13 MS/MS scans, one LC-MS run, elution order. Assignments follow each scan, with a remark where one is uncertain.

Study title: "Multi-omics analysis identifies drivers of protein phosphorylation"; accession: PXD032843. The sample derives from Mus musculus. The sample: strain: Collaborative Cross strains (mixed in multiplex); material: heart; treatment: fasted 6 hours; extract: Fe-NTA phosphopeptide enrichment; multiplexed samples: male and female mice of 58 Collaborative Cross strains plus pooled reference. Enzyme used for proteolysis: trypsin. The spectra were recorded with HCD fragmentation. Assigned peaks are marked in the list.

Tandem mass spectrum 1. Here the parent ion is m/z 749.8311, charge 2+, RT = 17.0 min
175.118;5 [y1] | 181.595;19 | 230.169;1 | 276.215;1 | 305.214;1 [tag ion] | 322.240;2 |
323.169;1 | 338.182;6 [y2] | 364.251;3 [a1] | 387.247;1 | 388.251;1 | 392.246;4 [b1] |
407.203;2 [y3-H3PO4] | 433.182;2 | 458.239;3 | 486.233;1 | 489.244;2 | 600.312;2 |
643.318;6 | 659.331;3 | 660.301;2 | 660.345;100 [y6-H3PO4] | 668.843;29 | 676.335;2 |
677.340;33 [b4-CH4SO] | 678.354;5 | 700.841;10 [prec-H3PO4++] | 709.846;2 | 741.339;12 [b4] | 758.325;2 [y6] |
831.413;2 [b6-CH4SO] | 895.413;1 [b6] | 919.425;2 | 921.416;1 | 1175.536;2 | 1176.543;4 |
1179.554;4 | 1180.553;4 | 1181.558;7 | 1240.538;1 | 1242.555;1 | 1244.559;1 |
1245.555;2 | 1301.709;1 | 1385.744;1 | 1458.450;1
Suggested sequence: (+304.21)-SM(+15.99)SDPGVS(+79.97)YR - 0.99

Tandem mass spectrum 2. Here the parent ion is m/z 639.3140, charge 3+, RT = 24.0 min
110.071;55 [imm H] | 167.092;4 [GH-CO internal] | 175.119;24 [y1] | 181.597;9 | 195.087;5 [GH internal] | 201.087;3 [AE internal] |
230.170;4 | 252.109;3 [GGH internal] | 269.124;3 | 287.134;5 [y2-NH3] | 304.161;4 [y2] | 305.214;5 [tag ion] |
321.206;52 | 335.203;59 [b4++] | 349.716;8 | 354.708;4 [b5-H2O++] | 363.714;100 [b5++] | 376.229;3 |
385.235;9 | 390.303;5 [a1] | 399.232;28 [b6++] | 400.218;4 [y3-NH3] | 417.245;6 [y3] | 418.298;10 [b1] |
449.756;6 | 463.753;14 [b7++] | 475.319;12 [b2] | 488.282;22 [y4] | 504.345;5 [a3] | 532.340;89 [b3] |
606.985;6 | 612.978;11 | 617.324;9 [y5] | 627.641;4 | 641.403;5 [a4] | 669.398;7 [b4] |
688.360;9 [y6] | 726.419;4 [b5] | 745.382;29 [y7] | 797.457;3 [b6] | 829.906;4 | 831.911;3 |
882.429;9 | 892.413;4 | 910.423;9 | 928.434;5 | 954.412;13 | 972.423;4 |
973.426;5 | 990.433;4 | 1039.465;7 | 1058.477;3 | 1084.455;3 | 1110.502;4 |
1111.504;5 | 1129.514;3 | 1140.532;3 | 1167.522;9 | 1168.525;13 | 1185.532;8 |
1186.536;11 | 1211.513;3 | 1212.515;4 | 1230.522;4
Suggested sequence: (+304.21)-IGGHGAEY(+79.97)GAEALER picked at isotope +2 - 0.90

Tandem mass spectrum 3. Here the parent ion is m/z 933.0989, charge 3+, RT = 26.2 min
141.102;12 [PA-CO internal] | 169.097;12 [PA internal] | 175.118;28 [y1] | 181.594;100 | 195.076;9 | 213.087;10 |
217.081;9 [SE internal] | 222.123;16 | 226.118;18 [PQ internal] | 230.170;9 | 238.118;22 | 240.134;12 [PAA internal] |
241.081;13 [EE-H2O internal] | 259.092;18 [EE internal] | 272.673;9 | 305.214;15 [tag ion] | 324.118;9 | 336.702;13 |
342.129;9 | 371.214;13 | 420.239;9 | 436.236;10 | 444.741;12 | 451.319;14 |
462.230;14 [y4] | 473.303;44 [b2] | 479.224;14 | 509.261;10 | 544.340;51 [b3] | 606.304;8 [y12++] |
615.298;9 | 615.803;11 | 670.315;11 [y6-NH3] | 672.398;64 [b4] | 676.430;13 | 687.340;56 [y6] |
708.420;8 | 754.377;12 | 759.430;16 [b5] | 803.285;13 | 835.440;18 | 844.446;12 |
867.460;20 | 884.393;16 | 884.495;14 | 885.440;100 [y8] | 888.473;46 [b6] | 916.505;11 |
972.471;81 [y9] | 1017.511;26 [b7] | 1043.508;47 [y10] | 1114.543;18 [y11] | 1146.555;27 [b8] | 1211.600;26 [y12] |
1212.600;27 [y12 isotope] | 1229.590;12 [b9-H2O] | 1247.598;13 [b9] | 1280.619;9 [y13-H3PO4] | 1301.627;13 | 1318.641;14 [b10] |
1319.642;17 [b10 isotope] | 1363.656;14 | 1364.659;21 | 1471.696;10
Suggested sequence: (+304.21)-PAAQSEEETATS(+79.97)PAASPTPQSAER - 0.95

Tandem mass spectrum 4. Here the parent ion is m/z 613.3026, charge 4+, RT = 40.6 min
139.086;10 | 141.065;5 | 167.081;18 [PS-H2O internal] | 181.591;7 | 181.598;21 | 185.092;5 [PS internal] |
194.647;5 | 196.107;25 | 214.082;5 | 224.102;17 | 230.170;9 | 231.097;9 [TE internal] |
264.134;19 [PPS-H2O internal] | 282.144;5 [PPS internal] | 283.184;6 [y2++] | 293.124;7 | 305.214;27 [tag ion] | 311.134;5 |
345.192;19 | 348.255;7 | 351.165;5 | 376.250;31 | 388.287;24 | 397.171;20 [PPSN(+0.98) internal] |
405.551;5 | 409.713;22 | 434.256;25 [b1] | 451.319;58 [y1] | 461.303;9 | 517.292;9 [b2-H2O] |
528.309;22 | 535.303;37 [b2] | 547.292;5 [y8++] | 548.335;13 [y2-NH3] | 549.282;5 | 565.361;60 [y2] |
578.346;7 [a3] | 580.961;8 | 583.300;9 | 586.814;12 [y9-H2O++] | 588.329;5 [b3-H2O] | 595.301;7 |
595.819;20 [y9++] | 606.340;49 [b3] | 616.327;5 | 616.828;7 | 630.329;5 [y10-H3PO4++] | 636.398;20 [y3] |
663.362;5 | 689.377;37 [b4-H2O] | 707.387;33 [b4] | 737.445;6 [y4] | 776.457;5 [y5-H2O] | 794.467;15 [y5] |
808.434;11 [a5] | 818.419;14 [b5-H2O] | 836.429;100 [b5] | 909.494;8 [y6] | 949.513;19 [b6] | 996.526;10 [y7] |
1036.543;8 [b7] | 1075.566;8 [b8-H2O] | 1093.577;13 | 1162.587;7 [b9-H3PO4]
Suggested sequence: (+304.21)-ETATELSGS(+79.97)PPSN(+0.98)GTANK(+304.21) - 0.90

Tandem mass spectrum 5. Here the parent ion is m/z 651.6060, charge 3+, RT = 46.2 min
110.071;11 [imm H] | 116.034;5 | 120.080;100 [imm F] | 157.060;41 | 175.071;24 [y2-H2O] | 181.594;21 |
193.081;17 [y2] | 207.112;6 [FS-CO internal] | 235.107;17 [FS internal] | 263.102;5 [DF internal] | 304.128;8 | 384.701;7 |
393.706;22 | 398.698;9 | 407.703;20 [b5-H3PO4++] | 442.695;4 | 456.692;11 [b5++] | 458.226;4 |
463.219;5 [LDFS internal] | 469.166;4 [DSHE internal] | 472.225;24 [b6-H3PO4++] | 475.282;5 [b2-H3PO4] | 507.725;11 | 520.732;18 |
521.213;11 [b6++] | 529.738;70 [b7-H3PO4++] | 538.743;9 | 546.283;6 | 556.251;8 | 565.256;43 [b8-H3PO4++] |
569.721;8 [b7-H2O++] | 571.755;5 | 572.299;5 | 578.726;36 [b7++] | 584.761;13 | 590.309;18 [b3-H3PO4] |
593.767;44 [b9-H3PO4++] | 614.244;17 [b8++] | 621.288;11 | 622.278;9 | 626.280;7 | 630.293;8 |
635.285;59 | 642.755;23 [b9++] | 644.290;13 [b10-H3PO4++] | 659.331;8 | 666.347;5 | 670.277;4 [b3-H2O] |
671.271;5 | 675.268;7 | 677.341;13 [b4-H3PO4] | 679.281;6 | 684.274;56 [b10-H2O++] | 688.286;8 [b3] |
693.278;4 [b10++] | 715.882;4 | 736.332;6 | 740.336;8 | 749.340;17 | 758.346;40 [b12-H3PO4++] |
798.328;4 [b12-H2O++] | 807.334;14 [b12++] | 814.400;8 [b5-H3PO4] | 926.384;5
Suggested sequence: (+304.21)-T(+79.97)SDSHEDAGTLDFSS - 0.85 or (+304.21)-TS(+79.97)DSHEDAGTLDFSS - 0.15
Same sequence; the site is what is uncertain.

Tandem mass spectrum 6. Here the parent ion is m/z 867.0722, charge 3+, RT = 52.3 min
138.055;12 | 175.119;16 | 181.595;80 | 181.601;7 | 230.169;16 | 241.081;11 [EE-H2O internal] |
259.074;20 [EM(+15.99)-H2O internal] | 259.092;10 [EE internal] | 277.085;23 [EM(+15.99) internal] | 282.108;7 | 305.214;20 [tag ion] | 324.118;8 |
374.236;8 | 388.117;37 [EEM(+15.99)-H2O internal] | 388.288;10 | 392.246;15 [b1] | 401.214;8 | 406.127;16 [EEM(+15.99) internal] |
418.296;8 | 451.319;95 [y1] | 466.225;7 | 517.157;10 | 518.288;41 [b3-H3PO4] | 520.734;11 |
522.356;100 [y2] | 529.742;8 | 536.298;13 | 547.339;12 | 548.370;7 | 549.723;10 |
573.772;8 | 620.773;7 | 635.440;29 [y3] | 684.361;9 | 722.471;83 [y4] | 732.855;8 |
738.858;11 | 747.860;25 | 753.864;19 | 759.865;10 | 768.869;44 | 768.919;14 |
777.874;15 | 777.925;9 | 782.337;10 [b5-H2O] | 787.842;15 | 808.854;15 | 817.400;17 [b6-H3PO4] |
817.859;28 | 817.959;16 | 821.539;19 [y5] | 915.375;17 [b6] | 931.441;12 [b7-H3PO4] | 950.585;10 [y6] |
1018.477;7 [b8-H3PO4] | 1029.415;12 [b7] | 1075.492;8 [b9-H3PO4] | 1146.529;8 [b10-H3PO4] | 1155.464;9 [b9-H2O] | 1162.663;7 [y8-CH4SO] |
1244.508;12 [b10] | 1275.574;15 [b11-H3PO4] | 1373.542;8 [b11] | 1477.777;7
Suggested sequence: (+304.21)-SGS(+79.97)PSDNSGAEEM(+15.99)EVSLAK(+304.21) - 0.70 or (+304.21)-SGSPS(+79.97)DNSGAEEM(+15.99)EVSLAK(+304.21) - 0.30
Same sequence; the site is what is uncertain.

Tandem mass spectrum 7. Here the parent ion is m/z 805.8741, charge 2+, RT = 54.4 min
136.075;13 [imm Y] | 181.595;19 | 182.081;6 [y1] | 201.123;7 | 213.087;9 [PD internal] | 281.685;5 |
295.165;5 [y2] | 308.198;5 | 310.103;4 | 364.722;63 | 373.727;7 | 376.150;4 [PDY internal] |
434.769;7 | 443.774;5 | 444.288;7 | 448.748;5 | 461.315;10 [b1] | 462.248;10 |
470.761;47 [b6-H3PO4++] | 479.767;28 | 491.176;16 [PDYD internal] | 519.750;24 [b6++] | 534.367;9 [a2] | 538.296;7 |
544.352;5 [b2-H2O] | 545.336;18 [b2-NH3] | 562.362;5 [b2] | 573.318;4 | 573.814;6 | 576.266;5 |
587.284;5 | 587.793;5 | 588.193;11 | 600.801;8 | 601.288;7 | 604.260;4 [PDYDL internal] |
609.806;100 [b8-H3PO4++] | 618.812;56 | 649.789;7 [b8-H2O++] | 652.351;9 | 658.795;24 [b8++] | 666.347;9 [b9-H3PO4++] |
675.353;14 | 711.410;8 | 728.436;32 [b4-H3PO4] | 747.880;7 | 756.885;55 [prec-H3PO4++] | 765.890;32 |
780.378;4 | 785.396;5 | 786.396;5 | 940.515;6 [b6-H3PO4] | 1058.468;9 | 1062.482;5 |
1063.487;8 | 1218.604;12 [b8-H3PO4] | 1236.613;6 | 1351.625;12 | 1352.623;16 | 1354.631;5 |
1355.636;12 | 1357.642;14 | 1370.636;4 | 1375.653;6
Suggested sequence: (+304.21)-RTPS(+79.97)PDYDLY - 0.99

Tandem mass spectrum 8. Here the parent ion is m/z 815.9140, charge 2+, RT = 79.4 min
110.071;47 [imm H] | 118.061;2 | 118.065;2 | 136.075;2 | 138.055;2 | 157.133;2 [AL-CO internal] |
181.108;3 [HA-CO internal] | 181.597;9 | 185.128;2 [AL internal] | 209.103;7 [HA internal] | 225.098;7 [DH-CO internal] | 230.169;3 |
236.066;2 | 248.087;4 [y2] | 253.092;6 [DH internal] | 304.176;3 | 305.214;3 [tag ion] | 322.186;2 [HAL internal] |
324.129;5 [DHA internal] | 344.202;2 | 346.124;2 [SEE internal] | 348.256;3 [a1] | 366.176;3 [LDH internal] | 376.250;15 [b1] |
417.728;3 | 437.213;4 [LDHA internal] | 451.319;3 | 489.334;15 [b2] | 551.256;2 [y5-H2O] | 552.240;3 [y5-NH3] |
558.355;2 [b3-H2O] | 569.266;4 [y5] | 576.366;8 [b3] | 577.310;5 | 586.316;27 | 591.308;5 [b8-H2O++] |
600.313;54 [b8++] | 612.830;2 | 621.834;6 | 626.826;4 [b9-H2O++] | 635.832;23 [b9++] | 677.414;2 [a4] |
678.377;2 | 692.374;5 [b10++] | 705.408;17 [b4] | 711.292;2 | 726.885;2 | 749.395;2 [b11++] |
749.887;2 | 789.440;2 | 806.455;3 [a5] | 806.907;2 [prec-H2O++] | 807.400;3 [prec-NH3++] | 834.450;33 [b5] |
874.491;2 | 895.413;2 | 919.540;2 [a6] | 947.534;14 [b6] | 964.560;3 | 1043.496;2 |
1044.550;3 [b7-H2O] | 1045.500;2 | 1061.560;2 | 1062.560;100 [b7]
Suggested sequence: (+304.21)-AISEELDHALND - 0.99

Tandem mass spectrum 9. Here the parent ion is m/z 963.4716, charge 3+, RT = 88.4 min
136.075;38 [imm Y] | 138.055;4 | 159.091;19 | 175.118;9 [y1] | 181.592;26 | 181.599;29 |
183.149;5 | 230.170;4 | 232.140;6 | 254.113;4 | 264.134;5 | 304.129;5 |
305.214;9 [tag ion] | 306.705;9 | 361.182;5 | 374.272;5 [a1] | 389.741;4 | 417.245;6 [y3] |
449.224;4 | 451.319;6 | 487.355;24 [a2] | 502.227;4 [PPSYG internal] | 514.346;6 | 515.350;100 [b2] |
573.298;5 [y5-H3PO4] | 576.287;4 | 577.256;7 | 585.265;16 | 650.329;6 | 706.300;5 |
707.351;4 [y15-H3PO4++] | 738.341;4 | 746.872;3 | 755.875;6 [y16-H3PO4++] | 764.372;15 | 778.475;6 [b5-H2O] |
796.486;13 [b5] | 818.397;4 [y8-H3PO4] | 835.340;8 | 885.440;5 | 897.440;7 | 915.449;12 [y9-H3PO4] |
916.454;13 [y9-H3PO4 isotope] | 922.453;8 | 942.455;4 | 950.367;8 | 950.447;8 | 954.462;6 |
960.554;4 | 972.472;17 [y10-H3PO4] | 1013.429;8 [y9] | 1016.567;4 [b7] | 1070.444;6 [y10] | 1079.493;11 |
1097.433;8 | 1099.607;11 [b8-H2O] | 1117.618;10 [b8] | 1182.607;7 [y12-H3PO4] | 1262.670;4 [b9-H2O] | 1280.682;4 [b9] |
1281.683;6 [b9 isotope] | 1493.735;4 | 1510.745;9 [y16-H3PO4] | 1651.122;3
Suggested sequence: (+304.21)-PLPPSYGTYPSSGPLGPGSTSS(+79.97)LER - 0.55 or (+304.21)-PLPPSYGTYPSSGPLGPGSTS(+79.97)SLER - 0.35 or (+304.21)-PLPPSYGTYPSSGPLGPGS(+79.97)TSSLER - 0.05
Same sequence; the site is what is uncertain.

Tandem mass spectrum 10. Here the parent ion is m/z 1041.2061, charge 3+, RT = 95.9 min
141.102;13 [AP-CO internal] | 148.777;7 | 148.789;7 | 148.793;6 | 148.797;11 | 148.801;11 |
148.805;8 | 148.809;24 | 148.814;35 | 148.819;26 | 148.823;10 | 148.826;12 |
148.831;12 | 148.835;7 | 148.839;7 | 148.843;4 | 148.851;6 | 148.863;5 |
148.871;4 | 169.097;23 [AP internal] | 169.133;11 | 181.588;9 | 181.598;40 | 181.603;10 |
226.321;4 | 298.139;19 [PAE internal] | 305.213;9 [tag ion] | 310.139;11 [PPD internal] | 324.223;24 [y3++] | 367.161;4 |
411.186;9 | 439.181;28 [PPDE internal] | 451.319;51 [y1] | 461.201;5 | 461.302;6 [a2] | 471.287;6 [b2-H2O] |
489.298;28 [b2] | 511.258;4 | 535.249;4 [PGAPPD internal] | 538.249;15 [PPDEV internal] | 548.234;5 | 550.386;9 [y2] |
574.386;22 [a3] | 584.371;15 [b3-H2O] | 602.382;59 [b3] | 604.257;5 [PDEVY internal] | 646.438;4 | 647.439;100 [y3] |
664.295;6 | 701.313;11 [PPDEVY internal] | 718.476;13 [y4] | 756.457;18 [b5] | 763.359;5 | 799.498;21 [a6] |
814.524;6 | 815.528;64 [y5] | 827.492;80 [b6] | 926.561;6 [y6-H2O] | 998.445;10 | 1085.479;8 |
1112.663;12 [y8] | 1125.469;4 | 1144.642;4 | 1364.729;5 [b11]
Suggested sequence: (+304.21)-PSLPGAPPDEVYLSDS(+79.97)PAEPAPVK(+304.21) - 0.60 or (+304.21)-PSLPGAPPDEVYLS(+79.97)DSPAEPAPVK(+304.21) - 0.20 or (+304.21)-PSLPGAPPDEVY(+79.97)LSDSPAEPAPVK(+304.21) - 0.05
Same sequence; the site is what is uncertain.

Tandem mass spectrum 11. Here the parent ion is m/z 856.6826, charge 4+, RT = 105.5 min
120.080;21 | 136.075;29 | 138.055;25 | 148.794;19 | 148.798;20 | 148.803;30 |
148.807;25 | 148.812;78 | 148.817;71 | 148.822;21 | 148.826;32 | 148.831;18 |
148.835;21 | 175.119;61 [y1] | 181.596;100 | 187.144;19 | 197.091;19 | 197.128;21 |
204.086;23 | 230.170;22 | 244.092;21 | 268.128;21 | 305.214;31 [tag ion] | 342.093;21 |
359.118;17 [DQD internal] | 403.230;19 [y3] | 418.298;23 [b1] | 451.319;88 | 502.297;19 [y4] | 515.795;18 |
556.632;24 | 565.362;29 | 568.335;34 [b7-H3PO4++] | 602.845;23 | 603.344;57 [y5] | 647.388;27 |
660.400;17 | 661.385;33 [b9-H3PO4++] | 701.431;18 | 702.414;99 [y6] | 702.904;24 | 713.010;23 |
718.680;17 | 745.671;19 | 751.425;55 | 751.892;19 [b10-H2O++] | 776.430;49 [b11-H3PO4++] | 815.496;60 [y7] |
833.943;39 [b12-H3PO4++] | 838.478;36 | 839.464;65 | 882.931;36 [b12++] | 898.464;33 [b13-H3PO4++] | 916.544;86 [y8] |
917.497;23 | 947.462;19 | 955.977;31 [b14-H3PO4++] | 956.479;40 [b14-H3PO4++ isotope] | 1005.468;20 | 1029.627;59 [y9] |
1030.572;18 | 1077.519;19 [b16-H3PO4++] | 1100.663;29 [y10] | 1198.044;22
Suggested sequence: (+304.21)-IHQNRLS(+79.97)SVTEDEDQDAALTIVTVLDR picked at isotope +1 - 0.90 or (+304.21)-IHQNRLSS(+79.97)VTEDEDQDAALTIVTVLDR picked at isotope +1 - 0.10
Same sequence; the site is what is uncertain.

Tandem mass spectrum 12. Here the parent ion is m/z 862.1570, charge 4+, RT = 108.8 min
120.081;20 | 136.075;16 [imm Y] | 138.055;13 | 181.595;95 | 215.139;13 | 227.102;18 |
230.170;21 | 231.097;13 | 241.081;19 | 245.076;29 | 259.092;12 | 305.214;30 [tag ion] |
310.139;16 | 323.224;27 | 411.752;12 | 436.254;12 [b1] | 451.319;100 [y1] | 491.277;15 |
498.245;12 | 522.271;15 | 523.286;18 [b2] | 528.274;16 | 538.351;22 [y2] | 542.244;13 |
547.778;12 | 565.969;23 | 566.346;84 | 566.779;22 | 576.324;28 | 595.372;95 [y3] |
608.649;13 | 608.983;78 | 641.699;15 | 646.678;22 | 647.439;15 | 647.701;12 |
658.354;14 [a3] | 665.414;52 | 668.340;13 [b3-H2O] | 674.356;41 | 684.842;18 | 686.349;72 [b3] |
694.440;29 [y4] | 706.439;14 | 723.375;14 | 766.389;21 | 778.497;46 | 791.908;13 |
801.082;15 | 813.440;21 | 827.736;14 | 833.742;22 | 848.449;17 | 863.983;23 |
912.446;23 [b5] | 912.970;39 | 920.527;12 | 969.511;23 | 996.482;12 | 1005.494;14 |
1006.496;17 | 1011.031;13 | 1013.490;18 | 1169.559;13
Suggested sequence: (+304.21)-MSYPET(+79.97)VDEILDVSEDEGDELVGSK(+304.21) picked at isotope +1 - 0.65 or (+304.21)-MSYPETVDEILDVS(+79.97)EDEGDELVGSK(+304.21) picked at isotope +1 - 0.25
Same sequence; the site is what is uncertain.

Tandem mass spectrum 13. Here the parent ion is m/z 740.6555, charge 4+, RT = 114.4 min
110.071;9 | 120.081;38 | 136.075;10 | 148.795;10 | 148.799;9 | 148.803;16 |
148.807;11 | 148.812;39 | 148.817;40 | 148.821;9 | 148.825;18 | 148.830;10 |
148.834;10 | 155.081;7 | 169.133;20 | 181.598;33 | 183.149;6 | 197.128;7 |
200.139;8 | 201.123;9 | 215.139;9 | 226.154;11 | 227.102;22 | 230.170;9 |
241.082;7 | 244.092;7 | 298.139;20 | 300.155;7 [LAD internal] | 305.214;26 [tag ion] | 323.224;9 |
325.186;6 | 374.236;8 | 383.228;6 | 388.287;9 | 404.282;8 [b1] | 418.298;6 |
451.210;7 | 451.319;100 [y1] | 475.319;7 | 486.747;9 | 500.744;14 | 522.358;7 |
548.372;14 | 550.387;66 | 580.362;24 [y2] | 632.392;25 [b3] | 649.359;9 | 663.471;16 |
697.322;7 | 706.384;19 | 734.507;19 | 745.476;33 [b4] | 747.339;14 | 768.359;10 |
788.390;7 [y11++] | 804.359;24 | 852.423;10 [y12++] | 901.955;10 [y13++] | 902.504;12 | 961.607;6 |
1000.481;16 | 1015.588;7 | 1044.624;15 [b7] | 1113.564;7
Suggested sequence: (+304.21)-VVELLADIVQNSSLEDSQIEK(+304.21) + a sodium ion in place of a proton (+21.982 Da) (site open) - 0.40